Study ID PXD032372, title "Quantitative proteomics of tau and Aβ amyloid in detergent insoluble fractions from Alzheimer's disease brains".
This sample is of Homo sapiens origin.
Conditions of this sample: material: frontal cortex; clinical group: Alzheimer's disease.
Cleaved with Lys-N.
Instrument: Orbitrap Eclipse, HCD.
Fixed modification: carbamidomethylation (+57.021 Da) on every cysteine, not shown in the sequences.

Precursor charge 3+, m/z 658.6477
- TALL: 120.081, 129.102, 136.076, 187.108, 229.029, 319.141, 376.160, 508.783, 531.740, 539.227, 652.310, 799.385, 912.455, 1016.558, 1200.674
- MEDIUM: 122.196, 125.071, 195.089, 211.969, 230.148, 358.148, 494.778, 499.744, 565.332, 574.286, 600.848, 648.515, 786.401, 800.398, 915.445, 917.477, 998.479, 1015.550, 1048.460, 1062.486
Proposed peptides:
  KTKPSDEEM(+15.99)LFIYGHY	99%
Mods: oxidation on M9; Chemical formula: C90H132N20O28S; Theoretical neutral mass: 1972.9241 Da; Error: -1.4 ppm; Matched intensity: 46%; Backbone bonds with an ion: 9 of 15; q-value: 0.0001; Protein: Acyl-CoA-binding protein (DBI, P07108); Protein positions: 17-32; Organism: Homo sapiens; Observed mass: 1972.921 Da; Stretches of unproven order: K1-T2, K3-E7, H15-Y16
Fragment annotation: 319.14: y2+, 376.16: y3+, 539.23: y4+, 652.31: y5+, 799.39: y6+, 912.46: y7+, 230.15: b2+, 786.40: b7+, 915.45: b8+, 1062.49: b9+, 531.74: b9++, 998.48: b9-CH4SO+, 195.09: internal GH, 120.08: Imm-F, 136.08: Imm-Y